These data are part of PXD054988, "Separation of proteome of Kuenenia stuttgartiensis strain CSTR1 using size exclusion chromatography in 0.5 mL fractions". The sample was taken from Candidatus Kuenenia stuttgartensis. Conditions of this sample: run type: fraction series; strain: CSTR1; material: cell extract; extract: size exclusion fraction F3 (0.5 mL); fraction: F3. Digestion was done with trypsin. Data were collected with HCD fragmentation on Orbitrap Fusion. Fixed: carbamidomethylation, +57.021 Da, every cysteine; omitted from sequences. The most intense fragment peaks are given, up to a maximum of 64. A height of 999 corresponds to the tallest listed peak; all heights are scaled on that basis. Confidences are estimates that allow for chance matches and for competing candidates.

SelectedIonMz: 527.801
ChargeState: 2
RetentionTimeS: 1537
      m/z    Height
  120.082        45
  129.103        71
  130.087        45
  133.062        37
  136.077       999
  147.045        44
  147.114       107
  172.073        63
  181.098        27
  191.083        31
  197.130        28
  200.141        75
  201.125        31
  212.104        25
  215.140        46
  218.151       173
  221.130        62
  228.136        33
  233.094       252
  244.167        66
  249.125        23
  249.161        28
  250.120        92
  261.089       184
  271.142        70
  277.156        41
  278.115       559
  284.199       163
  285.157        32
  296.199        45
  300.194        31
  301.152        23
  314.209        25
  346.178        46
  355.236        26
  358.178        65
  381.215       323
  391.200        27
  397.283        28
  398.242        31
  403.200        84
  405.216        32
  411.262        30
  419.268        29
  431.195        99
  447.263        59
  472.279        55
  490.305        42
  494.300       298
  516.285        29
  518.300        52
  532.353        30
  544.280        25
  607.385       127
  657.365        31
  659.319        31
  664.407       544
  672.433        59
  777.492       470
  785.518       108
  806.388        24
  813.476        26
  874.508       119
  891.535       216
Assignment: YNLGILYAK
Estimated confidence: near certain, 99%
Other candidates: n/a
PTMs: none | Taxon: Kuenenia stuttgartiensis
Identified fragments: 147.11 y1, 218.15 y2, 381.22 y3, 494.30 y4, 607.39 y5, 664.41 y6, 777.49 y7, 891.54 y8, 278.12 b2, 391.20 b3, 129.10 y1-H2O, 130.09 y1-NH3, 200.14 y2-H2O, 201.13 y2-NH3, 874.51 y8-NH3, 261.09 b2-NH3, 431.20 b4-NH3, 544.28 b5-NH3, 657.37 b6-NH3, 250.12 a2, 228.14 int NL, 249.16 int LY-CO, 277.16 int LY, 284.20 int LGI, 285.16 int NLG, 397.28 int LGIL, 398.24 int NLGI, 447.26 int GILY, 136.08 Y immonium